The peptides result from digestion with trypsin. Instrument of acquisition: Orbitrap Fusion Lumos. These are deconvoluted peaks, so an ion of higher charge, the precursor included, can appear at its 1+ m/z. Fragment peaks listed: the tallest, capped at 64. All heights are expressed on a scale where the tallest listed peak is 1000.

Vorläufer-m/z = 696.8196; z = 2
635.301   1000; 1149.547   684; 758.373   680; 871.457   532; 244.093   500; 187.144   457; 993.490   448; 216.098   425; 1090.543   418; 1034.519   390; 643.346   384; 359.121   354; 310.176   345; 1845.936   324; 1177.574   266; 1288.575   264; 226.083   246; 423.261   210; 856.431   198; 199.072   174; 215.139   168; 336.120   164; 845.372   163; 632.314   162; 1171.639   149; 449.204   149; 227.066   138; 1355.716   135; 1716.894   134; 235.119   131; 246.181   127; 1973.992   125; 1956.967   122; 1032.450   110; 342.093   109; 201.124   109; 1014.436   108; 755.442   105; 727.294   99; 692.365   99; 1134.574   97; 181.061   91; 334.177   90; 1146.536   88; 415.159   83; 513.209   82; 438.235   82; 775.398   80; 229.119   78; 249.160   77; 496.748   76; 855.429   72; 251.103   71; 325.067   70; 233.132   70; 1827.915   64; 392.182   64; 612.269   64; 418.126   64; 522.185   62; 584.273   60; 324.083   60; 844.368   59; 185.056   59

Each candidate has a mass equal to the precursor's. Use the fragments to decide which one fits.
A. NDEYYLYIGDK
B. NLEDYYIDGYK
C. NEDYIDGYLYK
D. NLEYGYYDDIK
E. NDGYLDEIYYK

C. Number of matched b and y ions: 4 for A, 2 for B, 10 for C, 0 for D and 1 for E.

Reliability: very high
Fragment assignments:
1149.547	y_9
758.373	y_6
871.457	y_7
244.093	b_2
216.098	a_2
1034.519	y_8
643.346	y_5
359.121	b_3
310.176	y_2
226.083	b_2-18
423.261	y_3
336.120	int DGY
449.204	int YIDG
227.066	b_2-17
342.093	b_3-17
334.177	int GYL
392.182	int DYI
522.185	b_4